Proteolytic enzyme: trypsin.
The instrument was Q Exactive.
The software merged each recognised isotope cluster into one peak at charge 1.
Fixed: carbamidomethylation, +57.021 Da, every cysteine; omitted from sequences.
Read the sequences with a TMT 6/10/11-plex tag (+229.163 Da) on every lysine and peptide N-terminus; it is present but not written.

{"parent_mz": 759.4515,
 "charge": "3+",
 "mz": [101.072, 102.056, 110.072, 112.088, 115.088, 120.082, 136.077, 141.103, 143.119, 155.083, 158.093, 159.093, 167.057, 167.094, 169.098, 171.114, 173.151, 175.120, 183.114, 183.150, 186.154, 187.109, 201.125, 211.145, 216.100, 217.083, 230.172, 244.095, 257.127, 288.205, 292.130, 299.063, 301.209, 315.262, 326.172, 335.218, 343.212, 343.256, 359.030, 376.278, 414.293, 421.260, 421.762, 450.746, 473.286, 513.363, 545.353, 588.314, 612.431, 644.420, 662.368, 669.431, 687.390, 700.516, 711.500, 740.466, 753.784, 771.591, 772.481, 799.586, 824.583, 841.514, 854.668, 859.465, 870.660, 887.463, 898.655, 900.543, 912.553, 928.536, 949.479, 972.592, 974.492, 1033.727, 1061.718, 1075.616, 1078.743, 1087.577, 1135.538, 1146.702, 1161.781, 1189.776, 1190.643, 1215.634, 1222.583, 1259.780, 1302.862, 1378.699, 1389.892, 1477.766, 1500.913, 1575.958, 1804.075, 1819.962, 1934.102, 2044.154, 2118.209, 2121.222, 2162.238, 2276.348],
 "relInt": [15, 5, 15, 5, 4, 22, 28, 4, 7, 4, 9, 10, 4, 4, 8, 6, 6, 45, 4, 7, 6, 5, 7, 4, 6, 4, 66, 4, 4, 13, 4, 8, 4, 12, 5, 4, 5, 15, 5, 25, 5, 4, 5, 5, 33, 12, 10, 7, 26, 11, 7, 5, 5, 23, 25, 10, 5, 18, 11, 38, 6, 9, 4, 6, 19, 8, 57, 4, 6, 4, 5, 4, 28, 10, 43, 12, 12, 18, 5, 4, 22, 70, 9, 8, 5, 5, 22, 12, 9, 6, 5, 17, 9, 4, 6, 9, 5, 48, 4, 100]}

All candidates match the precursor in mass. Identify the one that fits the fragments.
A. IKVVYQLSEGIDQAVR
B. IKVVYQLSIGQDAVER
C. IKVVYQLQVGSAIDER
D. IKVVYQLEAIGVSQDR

IKVVYQLSEGIDQAVR (A).

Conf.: confident, 99%
What each peak is:
ion	m/z
imm(Q)	101.072
imm(E)	102.056
imm(R-NH3)	112.088
imm(Y)	136.077
internal GI-CO	143.119
y1-NH3	158.093
internal GI	171.114
y1	175.120
internal LS-H2O	183.114
internal LS	201.125
internal DQ-CO	216.100
internal SE	217.083
intact tag	230.172
internal DQ	244.095
internal YQ	292.130
a1	315.262
b1	343.256
y4	473.286
y5	588.314
b2	700.516
precursor-NH3^3+	753.784
a3	771.591
b3	799.586
a4	870.660
y8	887.463
b4	898.655
y9	974.492
a5	1033.727
b5	1061.718
y10	1087.577
a6	1161.781
b6	1189.776
y11	1215.634
b7	1302.862
y12	1378.699
b8	1389.892
y13	1477.766
b9-H2O	1500.913
b10	1575.958
b12	1804.075
y15	1934.102
precursor	2276.348